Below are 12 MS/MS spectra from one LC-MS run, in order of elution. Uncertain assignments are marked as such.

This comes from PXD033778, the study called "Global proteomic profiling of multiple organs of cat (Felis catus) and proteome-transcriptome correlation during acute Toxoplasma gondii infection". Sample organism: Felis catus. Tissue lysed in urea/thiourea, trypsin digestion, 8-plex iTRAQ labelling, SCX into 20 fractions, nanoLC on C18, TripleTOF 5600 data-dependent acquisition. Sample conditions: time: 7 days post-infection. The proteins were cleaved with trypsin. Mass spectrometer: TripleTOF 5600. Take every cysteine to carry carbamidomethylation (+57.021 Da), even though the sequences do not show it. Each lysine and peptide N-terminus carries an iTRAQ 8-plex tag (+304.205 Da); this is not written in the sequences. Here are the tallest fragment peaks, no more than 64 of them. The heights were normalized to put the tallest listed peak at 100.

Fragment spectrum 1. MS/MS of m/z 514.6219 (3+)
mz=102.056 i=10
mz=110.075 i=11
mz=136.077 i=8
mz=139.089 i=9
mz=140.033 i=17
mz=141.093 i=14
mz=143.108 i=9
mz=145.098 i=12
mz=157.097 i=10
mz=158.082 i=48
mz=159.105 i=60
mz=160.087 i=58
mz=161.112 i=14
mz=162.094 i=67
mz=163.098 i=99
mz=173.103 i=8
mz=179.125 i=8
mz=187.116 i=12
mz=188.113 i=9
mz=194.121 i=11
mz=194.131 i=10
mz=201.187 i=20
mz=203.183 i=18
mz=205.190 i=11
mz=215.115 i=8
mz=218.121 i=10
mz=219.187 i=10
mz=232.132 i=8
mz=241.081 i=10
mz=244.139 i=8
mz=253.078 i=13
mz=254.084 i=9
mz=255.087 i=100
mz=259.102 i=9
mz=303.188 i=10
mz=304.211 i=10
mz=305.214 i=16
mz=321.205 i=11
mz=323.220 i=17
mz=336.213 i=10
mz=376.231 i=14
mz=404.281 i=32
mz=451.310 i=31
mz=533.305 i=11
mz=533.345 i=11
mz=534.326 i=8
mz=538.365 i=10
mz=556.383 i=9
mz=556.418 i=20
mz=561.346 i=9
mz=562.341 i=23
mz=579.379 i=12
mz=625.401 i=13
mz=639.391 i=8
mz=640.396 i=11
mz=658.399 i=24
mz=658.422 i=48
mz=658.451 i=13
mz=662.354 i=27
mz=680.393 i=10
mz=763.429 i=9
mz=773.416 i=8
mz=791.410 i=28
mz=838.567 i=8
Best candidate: VEEEATQK
Confidence: 90%
Chemical formula: C52[13C]14H112N16[15N]2O23; Protein: Myosin-9 (MYH9, A0ABI7YXZ1); Precursor neutral mass: 1540.844 Da; Stretches of unproven order: A5-T6
Identified fragments:
imm E: 102.056
cleaved tag: 305.214
y4^2: 376.231
b1: 404.281
y1: 451.310
y2-NH3: 562.341
y2: 579.379
b3: 662.354
b4: 791.410

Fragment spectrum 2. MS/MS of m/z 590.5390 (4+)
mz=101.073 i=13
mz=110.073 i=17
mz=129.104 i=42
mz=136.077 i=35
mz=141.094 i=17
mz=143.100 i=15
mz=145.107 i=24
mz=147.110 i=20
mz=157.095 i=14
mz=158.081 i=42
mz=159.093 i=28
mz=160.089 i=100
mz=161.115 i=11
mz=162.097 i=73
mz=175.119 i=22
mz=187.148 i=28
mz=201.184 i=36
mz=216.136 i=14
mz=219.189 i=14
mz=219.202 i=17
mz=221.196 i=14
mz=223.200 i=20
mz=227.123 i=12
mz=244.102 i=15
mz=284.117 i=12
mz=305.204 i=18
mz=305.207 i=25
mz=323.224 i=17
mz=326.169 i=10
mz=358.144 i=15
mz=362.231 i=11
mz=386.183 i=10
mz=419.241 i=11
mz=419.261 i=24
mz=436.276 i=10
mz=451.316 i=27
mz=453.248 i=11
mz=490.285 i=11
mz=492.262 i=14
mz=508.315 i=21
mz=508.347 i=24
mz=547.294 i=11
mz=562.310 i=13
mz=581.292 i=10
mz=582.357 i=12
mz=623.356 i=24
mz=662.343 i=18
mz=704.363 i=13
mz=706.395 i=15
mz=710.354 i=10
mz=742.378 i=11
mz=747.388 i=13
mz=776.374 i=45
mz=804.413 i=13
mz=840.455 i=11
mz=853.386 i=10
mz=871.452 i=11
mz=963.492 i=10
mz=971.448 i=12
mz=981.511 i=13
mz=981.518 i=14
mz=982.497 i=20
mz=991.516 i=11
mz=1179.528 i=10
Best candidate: NQDNLQGWNNTM(ox)DGK
Confidence: 98%
Chemical formula: C84[13C]14H155N29[15N]2O34S; Protein: UMP-CMP kinase (CMPK1, A0ABI7ZKT1); Precursor neutral mass: 2358.127 Da; Stretches of unproven order: Q2-D3, L5-N10, T11-M12
Identified fragments:
imm W: 159.093
b1: 419.261
y1: 451.316
y2: 508.347
y3: 623.356
b3: 662.343
b4: 776.374
y5: 871.452

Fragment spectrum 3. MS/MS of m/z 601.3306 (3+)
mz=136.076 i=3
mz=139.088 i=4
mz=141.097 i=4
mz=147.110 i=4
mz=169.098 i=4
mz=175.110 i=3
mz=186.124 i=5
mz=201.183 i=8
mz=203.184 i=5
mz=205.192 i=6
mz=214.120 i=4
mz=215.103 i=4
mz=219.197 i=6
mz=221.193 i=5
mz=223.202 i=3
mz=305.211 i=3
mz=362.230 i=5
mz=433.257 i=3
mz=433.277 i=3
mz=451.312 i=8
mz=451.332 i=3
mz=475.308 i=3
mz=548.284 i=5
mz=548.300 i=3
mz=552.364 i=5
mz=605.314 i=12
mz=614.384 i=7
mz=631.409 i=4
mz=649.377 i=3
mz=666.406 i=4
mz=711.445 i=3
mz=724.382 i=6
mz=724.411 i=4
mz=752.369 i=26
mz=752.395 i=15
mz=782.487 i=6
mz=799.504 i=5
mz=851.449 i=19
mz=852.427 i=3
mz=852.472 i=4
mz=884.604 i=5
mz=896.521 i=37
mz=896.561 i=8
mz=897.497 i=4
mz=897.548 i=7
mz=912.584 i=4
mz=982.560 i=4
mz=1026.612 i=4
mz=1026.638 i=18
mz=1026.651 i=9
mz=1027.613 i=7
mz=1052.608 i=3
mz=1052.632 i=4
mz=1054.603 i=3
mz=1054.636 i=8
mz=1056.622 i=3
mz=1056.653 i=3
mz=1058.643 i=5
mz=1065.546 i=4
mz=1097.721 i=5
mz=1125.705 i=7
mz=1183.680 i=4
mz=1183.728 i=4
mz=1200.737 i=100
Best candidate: QDGFVVDANTK
Confidence: 99%
Chemical formula: C65[13C]14H128N20[15N]2O25; Protein: Calcium-activated chloride channel regulator 1 (CLCA1, A0ABI7YQI1); Precursor neutral mass: 1800.970 Da; Stretches of unproven order: none
Identified fragments:
cleaved tag: 305.211
b1: 433.277
y1: 451.312
b2: 548.300
y2: 552.364
b3: 605.314
y3-NH3: 649.377
y3: 666.406
b4: 752.395
b5: 851.449
y5: 852.472
b7: 1065.546

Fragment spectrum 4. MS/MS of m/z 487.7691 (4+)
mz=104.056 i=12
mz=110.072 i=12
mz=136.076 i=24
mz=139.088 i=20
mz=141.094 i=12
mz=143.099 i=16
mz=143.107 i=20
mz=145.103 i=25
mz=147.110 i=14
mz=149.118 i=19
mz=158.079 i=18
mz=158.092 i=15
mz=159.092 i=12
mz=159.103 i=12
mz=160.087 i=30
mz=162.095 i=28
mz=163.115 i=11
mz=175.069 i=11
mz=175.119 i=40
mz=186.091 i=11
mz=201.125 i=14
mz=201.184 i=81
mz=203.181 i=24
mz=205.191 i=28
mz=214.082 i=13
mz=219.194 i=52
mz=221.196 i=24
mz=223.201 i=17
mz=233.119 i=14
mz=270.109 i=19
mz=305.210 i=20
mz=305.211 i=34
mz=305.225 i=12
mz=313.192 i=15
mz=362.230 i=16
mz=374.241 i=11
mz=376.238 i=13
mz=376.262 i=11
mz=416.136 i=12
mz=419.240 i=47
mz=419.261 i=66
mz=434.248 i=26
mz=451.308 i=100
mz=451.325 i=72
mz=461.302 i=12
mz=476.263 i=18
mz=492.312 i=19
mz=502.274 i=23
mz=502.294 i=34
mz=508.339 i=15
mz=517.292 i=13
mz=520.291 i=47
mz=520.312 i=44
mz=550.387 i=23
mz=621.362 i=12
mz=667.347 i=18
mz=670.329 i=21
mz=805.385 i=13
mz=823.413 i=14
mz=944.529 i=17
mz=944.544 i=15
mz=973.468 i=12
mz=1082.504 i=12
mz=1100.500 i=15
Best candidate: NTFSSGSDLNAVK
Confidence: 90%
Chemical formula: C70[13C]14H138N22[15N]2O28; Protein: Ethylmalonyl-CoA decarboxylase (ECHDC1, A0ABI7XGP5); Precursor neutral mass: 1947.047 Da; Stretches of unproven order: F3-A11
Identified fragments:
b1: 419.261
y1: 451.325
a2: 492.312
b2-H2O: 502.294
b2: 520.312
y2: 550.387
b8-H2O: 1082.504

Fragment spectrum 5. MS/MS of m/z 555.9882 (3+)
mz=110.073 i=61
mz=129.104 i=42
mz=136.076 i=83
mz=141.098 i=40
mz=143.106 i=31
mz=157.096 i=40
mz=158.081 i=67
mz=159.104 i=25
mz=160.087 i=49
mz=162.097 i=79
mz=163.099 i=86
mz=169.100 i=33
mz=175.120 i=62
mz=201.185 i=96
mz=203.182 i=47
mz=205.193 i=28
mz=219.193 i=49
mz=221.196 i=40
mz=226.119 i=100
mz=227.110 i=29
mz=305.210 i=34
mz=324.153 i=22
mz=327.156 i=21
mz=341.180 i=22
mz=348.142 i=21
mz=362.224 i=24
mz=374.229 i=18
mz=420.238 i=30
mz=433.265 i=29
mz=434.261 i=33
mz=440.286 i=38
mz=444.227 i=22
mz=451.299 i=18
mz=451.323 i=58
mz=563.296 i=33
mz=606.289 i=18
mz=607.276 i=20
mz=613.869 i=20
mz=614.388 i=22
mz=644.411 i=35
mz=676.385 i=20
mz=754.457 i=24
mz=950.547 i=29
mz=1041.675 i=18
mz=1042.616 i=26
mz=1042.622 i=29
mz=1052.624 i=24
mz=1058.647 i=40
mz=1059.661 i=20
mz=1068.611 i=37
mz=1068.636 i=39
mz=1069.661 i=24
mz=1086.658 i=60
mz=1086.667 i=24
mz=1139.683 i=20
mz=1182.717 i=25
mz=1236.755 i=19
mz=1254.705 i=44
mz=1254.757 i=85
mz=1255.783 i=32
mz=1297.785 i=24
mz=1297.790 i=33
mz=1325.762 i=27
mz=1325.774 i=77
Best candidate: SLRPGLGTPAAPQP
Confidence: 60%
Precursor neutral mass: 1664.943 Da
Identified fragments:
y2-H2O: 226.119
cleaved tag: 305.210
y3-NH3: 324.153
y3: 341.180
b3-NH3: 644.411
b8-H2O: 1068.636
b8: 1086.658
b10-H2O: 1236.755
b10: 1254.757
a11: 1297.790
b11: 1325.774

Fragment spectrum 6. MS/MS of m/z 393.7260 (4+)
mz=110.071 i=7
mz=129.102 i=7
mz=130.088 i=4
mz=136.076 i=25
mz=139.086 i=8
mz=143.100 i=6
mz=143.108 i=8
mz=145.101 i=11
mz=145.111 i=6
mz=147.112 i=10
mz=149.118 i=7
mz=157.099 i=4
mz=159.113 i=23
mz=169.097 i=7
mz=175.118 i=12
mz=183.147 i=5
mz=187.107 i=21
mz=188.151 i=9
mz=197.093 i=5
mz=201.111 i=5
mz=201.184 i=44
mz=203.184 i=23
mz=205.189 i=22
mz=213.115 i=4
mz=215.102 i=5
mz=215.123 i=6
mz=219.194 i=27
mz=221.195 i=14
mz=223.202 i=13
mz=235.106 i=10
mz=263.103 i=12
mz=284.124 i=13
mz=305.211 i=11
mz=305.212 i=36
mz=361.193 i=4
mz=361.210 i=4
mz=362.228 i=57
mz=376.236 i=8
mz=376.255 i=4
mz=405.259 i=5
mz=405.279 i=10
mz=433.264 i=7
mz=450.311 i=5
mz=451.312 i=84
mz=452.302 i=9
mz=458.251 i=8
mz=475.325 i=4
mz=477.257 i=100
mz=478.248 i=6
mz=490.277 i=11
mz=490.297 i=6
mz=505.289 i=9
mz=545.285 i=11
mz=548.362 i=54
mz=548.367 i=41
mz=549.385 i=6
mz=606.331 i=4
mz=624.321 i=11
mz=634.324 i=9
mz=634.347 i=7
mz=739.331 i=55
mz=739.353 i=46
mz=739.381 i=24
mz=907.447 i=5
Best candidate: GDFDVSVPK
Confidence: 99%
Chemical formula: C57[13C]14H114N16[15N]2O21; Protein: AHNAK nucleoprotein (AHNAK, A0ABI8ARF9); Precursor neutral mass: 1570.875 Da; Stretches of unproven order: V5-V7
Identified fragments:
cleaved tag: 305.211
b1: 362.228
y1: 451.312
b2: 477.257
y2: 548.367
b3: 624.321
b4: 739.353
b6-H2O: 907.447

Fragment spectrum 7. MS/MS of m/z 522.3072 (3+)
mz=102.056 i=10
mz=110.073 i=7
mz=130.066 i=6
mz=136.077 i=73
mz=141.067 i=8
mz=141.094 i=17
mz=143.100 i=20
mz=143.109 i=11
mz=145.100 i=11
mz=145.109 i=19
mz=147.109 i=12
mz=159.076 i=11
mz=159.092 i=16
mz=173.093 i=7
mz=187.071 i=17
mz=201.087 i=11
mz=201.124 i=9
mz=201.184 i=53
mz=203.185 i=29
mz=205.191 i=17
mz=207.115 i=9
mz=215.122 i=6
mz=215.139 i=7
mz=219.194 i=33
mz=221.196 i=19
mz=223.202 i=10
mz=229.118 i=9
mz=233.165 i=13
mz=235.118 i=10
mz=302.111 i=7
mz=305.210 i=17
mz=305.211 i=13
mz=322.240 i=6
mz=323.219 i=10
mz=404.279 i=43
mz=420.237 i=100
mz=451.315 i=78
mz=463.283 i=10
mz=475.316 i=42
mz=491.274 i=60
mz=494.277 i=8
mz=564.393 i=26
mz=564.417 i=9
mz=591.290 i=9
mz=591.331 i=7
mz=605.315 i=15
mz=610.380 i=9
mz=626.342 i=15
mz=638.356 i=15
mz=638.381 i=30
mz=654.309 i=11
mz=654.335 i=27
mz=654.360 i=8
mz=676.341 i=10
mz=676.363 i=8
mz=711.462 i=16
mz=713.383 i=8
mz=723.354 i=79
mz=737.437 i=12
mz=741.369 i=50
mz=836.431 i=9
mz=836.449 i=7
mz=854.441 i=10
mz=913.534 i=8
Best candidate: DAYSIFLK
Confidence: 99%
Chemical formula: C60[13C]14H117N15[15N]2O19; Protein: PROP1-like PPR domain-containing protein (LRPPRC, A0ABI7XU63); Precursor neutral mass: 1563.900 Da; Stretches of unproven order: none
Identified fragments:
imm Y: 136.077
int(SI): 201.124
cleaved tag: 305.210
b1: 420.237
y1: 451.315
a2: 463.283
b2: 491.274
y2: 564.393
a3: 626.342
b3: 654.335
y3: 711.462
b4-H2O: 723.354
b4: 741.369
b5-H2O: 836.449
b5: 854.441

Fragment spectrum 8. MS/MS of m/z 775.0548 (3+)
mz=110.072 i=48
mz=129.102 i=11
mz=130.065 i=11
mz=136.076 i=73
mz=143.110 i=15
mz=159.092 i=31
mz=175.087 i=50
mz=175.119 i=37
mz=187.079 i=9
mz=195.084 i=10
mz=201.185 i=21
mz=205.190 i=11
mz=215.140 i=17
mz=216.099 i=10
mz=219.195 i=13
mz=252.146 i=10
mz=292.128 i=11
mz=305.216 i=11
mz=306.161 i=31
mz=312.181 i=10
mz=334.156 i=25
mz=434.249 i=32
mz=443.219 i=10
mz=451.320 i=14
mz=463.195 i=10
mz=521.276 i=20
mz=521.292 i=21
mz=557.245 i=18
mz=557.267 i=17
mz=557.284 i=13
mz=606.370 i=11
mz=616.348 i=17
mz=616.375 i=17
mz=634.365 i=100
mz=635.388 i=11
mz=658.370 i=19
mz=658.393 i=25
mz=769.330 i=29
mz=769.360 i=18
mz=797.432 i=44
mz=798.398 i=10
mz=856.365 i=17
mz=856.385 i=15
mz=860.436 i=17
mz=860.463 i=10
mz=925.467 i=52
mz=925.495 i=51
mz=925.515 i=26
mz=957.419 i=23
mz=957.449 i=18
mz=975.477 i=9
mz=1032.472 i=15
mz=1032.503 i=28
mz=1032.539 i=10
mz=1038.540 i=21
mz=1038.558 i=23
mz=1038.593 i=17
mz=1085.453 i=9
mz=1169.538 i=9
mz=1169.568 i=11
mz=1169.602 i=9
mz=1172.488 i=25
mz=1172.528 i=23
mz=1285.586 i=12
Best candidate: ESLYQLLSQTSPDNMHR
Confidence: 99%
Chemical formula: C92[13C]7H159N28[15N]O33S; Protein: Molecule interacting with CasL protein 1 (MICAL1, A0ABI7VWA0); Precursor neutral mass: 2322.143 Da; Stretches of unproven order: S8-Q9, P12-D13
Identified fragments:
imm H: 110.072
imm Y: 136.076
y1: 175.119
int(SQ): 216.099
int(YQ): 292.128
y2: 312.181
b1: 434.249
y3: 443.219
b2: 521.292
y4: 557.267
a3: 606.370
b3: 634.365
y6: 769.330
b4: 797.432
y7: 856.365
b5: 925.495
y8: 957.419
b6: 1038.593
y10: 1172.528
y11: 1285.586

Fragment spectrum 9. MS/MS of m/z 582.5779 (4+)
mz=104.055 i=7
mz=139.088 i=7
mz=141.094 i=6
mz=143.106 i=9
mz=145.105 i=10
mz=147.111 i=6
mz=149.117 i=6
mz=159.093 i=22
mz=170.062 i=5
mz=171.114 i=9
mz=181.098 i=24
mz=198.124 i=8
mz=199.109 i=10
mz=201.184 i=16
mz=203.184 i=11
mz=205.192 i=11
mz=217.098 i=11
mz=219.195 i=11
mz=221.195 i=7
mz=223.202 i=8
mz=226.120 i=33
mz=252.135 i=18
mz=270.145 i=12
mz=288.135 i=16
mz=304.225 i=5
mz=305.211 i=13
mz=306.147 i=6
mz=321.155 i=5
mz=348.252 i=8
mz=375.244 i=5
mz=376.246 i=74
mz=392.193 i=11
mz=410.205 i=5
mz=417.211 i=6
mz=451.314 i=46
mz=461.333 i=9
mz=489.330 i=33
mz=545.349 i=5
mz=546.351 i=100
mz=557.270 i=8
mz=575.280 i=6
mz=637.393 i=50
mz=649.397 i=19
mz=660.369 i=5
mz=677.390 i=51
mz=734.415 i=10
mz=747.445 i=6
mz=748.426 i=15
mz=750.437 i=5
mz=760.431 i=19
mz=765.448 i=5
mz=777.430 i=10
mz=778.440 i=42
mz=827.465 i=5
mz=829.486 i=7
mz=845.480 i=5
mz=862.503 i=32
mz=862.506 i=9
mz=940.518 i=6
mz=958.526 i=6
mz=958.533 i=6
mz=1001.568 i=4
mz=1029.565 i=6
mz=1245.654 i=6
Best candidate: ALGMTPTAFSALPQWK
Confidence: 99%
Chemical formula: C94[13C]14H171N25[15N]2O27S; Protein: Villin-1 (VIL1, A0ABI7YPH3); Precursor neutral mass: 2326.282 Da; Stretches of unproven order: P6-L12
Identified fragments:
imm W: 159.093
int(PTA): 270.145
cleaved tag: 305.211
a1: 348.252
b1: 376.246
int(PTAF): 417.211
y1: 451.314
a2: 461.333
b2: 489.330
b3: 546.351
int(PTAFSA): 575.280
y2: 637.393
a4: 649.397
b4: 677.390
y3-NH3: 748.426
b5-H2O: 760.431
y3: 765.448
b5: 778.440
y4-NH3: 845.480
y4: 862.506
b7-H2O: 958.533
b8-H2O: 1029.565

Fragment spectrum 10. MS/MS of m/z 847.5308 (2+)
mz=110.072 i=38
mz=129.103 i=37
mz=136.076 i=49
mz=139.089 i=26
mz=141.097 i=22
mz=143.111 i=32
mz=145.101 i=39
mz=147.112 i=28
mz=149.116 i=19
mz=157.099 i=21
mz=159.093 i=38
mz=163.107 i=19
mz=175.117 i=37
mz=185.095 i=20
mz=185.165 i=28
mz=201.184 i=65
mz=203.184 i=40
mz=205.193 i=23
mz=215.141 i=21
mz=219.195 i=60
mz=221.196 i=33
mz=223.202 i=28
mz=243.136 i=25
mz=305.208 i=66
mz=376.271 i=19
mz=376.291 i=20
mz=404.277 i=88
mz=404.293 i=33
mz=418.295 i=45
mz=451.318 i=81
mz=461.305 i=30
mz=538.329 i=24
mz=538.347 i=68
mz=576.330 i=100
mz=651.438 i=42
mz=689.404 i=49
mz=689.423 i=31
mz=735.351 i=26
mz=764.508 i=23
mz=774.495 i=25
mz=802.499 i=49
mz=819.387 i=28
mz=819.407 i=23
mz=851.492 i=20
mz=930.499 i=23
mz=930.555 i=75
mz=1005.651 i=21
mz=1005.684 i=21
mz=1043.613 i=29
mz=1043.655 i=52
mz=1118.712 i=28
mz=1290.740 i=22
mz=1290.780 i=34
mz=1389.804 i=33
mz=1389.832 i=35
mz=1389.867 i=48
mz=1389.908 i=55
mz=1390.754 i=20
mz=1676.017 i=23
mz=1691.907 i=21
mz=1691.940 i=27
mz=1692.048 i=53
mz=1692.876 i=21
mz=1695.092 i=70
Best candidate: VGDIIQIISK
Confidence: 99%
Chemical formula: C63[13C]14H136N18[15N]2O21; Protein: Calcium/calmodulin dependent serine protein kinase (CASK, A0ABI7VTE8); Precursor neutral mass: 1693.047 Da; Stretches of unproven order: none
Identified fragments:
a1: 376.291
b1: 404.277
y1: 451.318
b2: 461.305
y2: 538.347
b3: 576.330
y3: 651.438
b4: 689.404
y4: 764.508
b5: 802.499
b6: 930.555
y6: 1005.651
b7: 1043.655
y9: 1290.780

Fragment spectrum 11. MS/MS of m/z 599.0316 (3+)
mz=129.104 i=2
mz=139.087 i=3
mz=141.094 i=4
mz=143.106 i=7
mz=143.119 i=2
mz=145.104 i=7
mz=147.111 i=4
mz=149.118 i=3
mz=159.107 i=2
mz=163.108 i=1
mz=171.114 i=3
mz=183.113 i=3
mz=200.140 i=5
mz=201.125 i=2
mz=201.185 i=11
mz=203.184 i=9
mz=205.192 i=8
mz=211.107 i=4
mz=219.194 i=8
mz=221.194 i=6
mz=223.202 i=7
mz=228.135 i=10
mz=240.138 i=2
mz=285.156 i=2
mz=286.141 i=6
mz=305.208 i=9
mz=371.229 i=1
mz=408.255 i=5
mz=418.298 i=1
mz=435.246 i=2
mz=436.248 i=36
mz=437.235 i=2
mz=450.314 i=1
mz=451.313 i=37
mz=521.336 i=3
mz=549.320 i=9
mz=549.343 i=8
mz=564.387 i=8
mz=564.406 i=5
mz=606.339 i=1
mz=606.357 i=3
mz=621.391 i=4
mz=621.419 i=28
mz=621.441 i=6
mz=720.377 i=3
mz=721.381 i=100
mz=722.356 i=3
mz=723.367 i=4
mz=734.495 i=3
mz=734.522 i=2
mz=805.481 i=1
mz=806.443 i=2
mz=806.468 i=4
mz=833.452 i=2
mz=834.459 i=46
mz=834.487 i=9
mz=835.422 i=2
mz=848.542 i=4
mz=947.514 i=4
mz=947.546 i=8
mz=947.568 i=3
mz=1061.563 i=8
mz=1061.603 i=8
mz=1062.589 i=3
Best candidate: MIGDIINLGLK
Confidence: 99%
Chemical formula: C67[13C]14H143N19[15N]2O21S; Protein: IF rod domain-containing protein (SYNM, A0ABI7WH75); Precursor neutral mass: 1794.073 Da; Stretches of unproven order: none
Identified fragments:
int(IN): 228.135
int(NLG): 285.156
cleaved tag: 305.208
a1: 408.255
b1: 436.248
y1: 451.313
a2: 521.336
b2: 549.343
y2: 564.406
b3: 606.357
y3: 621.419
b4: 721.381
y4: 734.495
a5: 806.468
b5: 834.459
y5: 848.542
b6: 947.546
b7: 1061.603

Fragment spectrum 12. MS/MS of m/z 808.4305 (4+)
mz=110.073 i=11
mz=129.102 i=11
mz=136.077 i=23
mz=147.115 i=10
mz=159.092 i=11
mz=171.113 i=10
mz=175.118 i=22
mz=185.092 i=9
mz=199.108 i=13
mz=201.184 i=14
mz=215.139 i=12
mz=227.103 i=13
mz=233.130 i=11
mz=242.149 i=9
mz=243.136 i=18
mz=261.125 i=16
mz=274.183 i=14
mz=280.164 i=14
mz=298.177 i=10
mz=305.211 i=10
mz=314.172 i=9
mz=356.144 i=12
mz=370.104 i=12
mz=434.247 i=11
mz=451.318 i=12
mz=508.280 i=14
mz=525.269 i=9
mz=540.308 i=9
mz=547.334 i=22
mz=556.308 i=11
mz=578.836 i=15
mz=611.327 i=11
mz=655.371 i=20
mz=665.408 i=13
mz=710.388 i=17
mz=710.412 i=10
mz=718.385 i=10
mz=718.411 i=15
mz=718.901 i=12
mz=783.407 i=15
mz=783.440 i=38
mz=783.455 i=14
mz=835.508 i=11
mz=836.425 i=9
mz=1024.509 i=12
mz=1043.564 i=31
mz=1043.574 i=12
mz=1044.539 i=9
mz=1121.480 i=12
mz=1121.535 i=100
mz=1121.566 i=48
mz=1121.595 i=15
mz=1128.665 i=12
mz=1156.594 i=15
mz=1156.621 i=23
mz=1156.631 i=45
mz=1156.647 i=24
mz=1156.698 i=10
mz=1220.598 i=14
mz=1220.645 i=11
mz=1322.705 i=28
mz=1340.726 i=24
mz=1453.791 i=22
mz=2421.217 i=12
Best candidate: NHVQPYIPSILEALMVPTSQGFTEVR
Confidence: 99%
Chemical formula: C139[13C]7H232N37[15N]O42S; Protein: PH domain-containing protein (NIBAN2, A0ABI7ZUD5); Precursor neutral mass: 3229.693 Da; Stretches of unproven order: N1-H2, P5-Y6, P8-S9, L11-M15, T18-S19, Q20-E24
Identified fragments:
imm H: 110.073
imm Y: 136.077
y1: 175.118
y2: 274.183
int(IPS-H2O): 280.164
int(IPS): 298.177
cleaved tag: 305.211
int(LEA): 314.172
b2: 556.308
b7^2: 578.836
b3: 655.371
b10-H2O^2: 718.411
b10-NH3^2: 718.901
b4: 783.440
y7: 836.425
y9: 1024.509
b6: 1043.564
y10: 1121.566
b7: 1156.647
y11: 1220.645
b9-H2O: 1322.705
b9: 1340.726
b10: 1453.791